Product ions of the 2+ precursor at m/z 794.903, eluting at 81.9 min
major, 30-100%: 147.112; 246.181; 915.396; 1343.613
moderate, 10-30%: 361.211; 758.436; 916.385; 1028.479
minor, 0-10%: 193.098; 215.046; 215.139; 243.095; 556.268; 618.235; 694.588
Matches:
1) RGWQEEELTVDVK	90%
Modified residues: none; Intensity explained: 80%; Backbone bonds with an ion: 5 of 12; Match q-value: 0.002; Species: Bdellovibrio bacteriovorus; Order taken from the database: R1-E7, T9-V10
Matched peaks:
| m/z | ion |
|---|---|
| 147.112 | y1 |
| 246.181 | y2 |
| 361.211 | y3 |
| 915.396 | b7 |
| 1028.479 | b8 |
| 1343.613 | b11 |
| 556.268 | b9-H2O²⁺ |
| 215.139 | int. LT |

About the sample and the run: Recorded for this sample: organism: Bdellovibrio bacteriovorus; material: cells; extract: whole cell extract; method: Q Exactive, HCD, 120 min gradient. Enzyme used for proteolysis: trypsin. Ion dissociation was performed by HCD.